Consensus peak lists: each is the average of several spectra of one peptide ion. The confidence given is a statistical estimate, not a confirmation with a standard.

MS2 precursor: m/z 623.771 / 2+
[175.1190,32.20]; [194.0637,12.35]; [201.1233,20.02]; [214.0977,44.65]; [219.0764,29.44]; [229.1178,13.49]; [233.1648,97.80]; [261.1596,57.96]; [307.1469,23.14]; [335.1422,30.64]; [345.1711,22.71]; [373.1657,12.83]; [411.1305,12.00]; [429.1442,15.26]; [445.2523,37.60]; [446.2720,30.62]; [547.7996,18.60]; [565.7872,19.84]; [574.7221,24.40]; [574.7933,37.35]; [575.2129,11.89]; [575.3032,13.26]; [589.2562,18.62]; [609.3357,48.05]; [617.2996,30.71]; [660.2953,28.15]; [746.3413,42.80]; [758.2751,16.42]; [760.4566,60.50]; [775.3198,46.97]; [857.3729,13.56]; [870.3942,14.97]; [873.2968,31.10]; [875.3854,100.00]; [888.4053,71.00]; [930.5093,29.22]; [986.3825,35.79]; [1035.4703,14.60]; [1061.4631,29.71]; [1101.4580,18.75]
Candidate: IFLDAS[Phospho]SEER
Confidence: weak
Other candidates: IFLDASS[Phospho]EER [weak]
Localization is not certain.
Source protein: Cytidylate kinase (cmk, P0A6I0)
Protein positions: 145-154
Species: Escherichia coli
Interpreted peaks for the leading candidate: 175.1190 y1; 233.1648 a2; 261.1596 b2; 589.2562 y5-H3PO4; 660.2953 y6-H3PO4; 758.2751 y6; 775.3198 y7-H3PO4; 873.2968 y7; 888.4053 y8-H3PO4; 986.3825 y8; 1035.4703 y9-H3PO4

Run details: Biological source: Escherichia coli. Peptide fragmentation: HCD.